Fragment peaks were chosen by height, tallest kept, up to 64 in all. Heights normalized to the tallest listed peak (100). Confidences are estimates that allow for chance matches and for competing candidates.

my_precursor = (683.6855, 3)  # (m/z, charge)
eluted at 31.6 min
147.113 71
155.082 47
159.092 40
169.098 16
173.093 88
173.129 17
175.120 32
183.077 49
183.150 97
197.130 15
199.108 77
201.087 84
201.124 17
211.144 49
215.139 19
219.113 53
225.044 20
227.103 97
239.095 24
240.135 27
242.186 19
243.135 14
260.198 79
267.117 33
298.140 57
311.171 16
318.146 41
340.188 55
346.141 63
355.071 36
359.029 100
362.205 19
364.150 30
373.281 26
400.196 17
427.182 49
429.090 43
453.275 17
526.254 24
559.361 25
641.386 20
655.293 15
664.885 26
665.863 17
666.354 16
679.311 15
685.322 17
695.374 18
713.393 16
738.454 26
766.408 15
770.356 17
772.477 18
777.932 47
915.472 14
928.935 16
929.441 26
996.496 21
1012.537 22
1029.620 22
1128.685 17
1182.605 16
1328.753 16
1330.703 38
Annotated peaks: 147.11 y(1); 260.20 y(2); 373.28 y(3); 559.36 y(4); 772.48 y(6); 1029.62 y(8); 1128.69 y(9); 1328.75 y(11); 664.89 y(11) 2+; 777.93 y(13) 2+; 201.09 b(2); 364.15 b(3); 242.19 y(2)-H2O; 183.08 b(2)-H2O; 346.14 b(3)-H2O; 173.09 a(2); 298.14 internal-PEA; 400.20 internal-NVW; 427.18 internal-PEAE; 526.25 internal-PEAEV; 655.29 internal-PEAEVE; 159.09 imm. W
Likeliest peptide: EAYMPEAEVEKNVWILK
Assignment confidence: 0.99
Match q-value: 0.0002 | Source protein: Putative Quinol-cytochrome c reductase, FeS subunit, modulated with PRC-barrel (Modular protein) (NITMOv2_0734, A0A0K2G8A8) | Residues: 181-197 | Species: Nitrospira moscoviensis | Measured neutral mass: 2048.035 Da

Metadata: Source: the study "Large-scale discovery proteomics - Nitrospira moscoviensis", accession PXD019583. In terms of species, the sample is from Nitrospira moscoviensis. Experimental condition: strain: M-1; genome: NZ_CP011801.1; material: cells; medium: NOB mineral salts medium with nitrite; setting: membrane bioreactor, steady state; extract: membrane protein fraction (DDM solubilised). Digestion: trypsin. Acquired on Q Exactive.